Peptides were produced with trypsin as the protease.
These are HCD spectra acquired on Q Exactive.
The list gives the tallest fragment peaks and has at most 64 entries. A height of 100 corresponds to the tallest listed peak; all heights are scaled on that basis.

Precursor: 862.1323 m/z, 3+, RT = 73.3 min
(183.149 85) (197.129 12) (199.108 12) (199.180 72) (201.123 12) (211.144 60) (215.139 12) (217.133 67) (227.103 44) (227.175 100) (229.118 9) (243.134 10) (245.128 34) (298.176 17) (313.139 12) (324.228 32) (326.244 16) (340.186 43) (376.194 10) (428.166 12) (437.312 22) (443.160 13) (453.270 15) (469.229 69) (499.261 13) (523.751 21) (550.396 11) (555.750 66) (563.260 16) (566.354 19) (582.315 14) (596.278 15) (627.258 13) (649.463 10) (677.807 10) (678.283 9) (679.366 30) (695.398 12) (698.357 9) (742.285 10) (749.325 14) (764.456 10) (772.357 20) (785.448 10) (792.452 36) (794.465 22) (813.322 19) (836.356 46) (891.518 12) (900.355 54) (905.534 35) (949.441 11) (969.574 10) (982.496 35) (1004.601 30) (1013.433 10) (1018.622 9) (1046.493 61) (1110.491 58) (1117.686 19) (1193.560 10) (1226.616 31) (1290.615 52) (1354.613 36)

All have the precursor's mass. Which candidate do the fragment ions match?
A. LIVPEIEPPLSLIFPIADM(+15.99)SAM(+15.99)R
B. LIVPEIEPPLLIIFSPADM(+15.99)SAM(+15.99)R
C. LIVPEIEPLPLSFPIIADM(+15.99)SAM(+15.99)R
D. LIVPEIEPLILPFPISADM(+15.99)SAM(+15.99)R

The answer is D. Tally of matched b and y ions: 7 for A, 7 for B, 8 for C and 15 for D.

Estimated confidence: 99%
Explained peaks:
627.26 y(5)
742.29 y(6) +D
813.32 y(7) +A
900.36 y(8) +S
1013.43 y(9) +I
1110.49 y(10) +P
555.75 y(10)²⁺
1354.61 y(12) +PF
677.81 y(12)²⁺
227.18 b(2) +LI
326.24 b(3) +V
794.47 b(7)
891.52 b(8) +P
1004.60 b(9) +L
1117.69 b(10) +I
563.26 y(5)-CH4SO
678.28 y(6)-CH4SO
749.33 y(7)-CH4SO
836.36 y(8)-CH4SO
949.44 y(9)-CH4SO
1046.49 y(10)-CH4SO
523.75 y(10)-CH4SO²⁺
1193.56 y(11)-CH4SO
1290.62 y(12)-CH4SO
199.18 a(2)
298.18 int PIS
324.23 int PLI
340.19 int PEI
437.31 int PLIL
453.27 int IEPL
469.23 int PEIE
679.37 int PEIEPL